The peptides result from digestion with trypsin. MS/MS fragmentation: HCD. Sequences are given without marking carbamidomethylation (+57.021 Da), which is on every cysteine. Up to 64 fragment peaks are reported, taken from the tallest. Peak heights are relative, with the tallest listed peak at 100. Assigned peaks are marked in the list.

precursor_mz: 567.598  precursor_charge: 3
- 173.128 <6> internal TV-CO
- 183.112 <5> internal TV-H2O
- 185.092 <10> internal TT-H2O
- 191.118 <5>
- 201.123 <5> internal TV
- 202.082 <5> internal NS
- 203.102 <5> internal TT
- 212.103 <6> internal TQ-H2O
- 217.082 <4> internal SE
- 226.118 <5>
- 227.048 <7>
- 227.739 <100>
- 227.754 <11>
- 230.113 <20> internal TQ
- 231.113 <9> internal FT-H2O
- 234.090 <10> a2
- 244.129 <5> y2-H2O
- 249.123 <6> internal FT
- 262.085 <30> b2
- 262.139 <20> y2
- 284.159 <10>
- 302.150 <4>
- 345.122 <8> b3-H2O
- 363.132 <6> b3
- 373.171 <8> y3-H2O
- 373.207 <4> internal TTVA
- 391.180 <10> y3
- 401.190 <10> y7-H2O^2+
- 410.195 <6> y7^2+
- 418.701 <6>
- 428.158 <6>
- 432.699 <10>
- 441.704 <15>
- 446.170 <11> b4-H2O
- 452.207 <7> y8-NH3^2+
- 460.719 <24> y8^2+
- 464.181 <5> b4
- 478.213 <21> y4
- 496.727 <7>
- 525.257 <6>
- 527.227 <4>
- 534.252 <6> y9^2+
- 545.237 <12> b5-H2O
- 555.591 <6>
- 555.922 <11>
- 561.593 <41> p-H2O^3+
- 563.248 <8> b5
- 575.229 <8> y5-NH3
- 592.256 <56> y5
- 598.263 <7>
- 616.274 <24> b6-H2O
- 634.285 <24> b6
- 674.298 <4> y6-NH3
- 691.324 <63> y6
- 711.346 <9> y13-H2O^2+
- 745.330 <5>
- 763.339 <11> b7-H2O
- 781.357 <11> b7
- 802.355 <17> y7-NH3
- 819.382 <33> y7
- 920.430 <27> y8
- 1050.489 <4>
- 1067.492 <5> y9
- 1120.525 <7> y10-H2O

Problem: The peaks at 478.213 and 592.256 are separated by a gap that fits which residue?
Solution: The match is asparagine (N): gap 114.043, residue mass 114.043.

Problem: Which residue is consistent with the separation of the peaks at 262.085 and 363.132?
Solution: Difference 101.047, in line with threonine (T) (residue mass 101.048).

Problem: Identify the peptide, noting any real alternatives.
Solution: TCTTVAFTQVNSEDK, 99%

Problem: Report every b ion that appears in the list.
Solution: b2, b3, b4, b5, b6 and b7.

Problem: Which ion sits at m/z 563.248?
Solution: m/z: 563.248 | Ion: b5 | Description: the first 5 residues (TCTTV), charge 1+

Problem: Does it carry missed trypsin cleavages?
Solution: It has none.

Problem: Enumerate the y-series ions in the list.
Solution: y2, y3, y4, y5, y6, y7, y8 and y9.